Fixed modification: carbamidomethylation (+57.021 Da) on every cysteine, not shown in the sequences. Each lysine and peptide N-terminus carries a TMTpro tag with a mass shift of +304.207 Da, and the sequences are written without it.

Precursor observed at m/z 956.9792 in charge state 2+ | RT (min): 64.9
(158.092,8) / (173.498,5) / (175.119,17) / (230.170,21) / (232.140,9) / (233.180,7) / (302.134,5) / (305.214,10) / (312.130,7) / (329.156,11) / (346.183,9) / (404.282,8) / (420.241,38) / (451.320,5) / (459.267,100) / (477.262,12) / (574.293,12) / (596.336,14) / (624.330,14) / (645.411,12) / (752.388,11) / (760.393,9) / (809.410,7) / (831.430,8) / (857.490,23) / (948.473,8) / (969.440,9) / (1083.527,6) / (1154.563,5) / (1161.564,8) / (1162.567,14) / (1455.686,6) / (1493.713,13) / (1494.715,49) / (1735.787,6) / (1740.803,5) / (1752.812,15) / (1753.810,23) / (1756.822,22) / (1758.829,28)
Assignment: DGFQGCLASVDLNGR
P(correct): 99%
Molecular formula: C74[13C]7H130N22[15N]2O27S; Bonds covered: 13 of 14; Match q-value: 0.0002; Stretches of unproven order: S9-V10
Ions assigned: 158.092 y1-NH3 | 175.119 y1 | 232.140 y2 | 302.134 internal-SVD | 305.214 cleaved tag | 329.156 y3-NH3 | 346.183 y3 | 420.241 b1 | 459.267 y4 | 477.262 b2 | 574.293 y5 | 596.336 a3 | 624.330 b3 | 752.388 b4 | 760.393 y7 | 809.410 b5 | 831.430 y8 | 948.473 precursor-NH3++ | 969.440 b6 | 1161.564 y11 | 1493.713 y14

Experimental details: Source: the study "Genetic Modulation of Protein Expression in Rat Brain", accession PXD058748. The sample derives from Rattus norvegicus. Recorded for this sample: material: whole brain. Proteolysis was carried out with trypsin. Spectra were acquired by HCD fragmentation; the instrument was Orbitrap Fusion.